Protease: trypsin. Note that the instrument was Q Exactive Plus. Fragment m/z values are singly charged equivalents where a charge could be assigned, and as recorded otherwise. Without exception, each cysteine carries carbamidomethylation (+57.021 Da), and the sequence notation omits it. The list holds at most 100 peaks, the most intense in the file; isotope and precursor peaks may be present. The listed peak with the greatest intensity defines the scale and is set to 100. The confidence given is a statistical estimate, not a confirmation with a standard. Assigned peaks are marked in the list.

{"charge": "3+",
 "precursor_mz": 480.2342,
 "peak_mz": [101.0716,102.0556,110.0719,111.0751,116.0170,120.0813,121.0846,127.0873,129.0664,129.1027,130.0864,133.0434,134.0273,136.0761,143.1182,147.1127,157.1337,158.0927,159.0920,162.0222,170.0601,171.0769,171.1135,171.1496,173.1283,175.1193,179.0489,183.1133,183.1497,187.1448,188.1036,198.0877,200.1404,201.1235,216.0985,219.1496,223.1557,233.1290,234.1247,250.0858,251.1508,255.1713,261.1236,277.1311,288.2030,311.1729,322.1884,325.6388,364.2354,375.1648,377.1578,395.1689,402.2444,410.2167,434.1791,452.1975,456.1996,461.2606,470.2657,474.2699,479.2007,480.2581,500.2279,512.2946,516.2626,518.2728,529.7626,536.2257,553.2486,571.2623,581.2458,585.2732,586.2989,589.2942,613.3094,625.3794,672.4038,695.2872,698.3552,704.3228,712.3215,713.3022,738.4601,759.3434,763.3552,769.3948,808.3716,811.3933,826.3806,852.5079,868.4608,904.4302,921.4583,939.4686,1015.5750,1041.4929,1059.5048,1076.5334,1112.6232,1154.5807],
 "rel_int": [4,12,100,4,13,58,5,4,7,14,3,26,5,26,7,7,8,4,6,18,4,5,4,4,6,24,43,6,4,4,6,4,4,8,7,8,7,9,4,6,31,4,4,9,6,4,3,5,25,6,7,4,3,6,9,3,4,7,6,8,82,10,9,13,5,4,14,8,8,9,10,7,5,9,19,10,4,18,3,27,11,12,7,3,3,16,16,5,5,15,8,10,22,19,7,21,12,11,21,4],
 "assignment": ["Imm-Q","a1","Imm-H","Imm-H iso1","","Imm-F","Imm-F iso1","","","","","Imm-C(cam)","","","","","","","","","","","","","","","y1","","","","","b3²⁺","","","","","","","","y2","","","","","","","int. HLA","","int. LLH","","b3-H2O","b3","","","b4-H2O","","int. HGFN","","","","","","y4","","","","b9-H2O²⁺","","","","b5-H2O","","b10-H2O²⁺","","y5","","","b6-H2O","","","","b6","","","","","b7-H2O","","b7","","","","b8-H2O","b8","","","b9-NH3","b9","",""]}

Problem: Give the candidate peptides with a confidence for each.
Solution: EQHGFNLLHLAC
How sure: 99%

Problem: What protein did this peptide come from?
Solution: Glutathionylspermidine synthase (gsp, A0A157HKM8), residues 167 to 178 (other genes whose proteins hold it: 7).